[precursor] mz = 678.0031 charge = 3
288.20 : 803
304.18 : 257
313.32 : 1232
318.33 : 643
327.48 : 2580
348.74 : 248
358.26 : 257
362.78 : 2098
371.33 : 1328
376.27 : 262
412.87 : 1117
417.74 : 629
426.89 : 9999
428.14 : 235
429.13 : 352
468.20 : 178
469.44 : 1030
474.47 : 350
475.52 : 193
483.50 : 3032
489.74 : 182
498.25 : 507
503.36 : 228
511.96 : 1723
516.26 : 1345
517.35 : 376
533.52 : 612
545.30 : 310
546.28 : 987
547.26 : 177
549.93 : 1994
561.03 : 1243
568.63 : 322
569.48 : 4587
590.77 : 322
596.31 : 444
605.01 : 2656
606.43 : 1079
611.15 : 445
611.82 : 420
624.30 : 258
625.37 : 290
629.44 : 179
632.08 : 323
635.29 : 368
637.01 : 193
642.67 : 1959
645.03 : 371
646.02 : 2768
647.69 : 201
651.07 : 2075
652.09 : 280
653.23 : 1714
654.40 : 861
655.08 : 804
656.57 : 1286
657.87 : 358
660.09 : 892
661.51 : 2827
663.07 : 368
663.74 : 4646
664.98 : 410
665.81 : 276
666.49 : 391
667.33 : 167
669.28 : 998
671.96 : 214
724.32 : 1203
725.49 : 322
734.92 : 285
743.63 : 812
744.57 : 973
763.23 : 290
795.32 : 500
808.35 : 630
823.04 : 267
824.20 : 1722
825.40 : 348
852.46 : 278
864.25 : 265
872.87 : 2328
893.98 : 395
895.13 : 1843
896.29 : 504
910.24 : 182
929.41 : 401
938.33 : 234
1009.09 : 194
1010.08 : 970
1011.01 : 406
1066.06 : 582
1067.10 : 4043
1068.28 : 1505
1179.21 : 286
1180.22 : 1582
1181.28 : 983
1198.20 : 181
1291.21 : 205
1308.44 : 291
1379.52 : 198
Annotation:
288.20 y2
546.28 y4
824.20 y6
412.87 y6 2+
895.13 y7
1010.08 y8
1067.10 y9
1180.22 y10
590.77 y10 2+
1308.44 y11
655.08 y11 2+
1379.52 y12
358.26 b1
429.13 b2
516.26 b3
653.23 b4
327.48 b4 2+
724.32 b5
362.78 b5 2+
852.46 b6
426.89 b6 2+
483.50 b7 2+
511.96 b8 2+
569.48 b9 2+
605.01 b10 2+
743.63 b12 2+
808.35 b13 2+
872.87 b14 2+
929.41 b15 2+
635.29 b4-H2O
517.35 b3 isotope
547.26 y4 isotope
654.40 b4 isotope
725.49 b5 isotope
896.29 y7 isotope
1011.01 y8 isotope
1068.28 y9 isotope
1181.28 y10 isotope
Call: [TMT6plex]-QASHAQLGDAYDQ[Deamidated]EIR
How sure: 0.95
Modifications: a TMT 6/10/11-plex tag on the N-terminus and deamidation on Q13; Chemical formula: C83[13C]4H135N24[15N]O31; Mass error: +0.7 ppm; Cleavages seen: 14 of 15; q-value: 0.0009; Protein: Neurofilament medium polypeptide (NEFM, P07197); Residues: 140-155; Protein's organism: Homo sapiens; Precursor neutral mass: 2030.987 Da; Stretches of unproven order: Y11-D12

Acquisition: Material from Homo sapiens was analysed. Conditions of this sample: run type: fraction series; material: hiPSC-derived pancreatic endocrine cells and adult pancreatic islets (mixed in TMT pool); extract: basic pH reversed-phase peptide fraction. The protein sample was treated with trypsin for digestion. Acquisition: CID on Orbitrap Fusion. Fragments were measured at unit resolution, so match them within 0.5 m/z.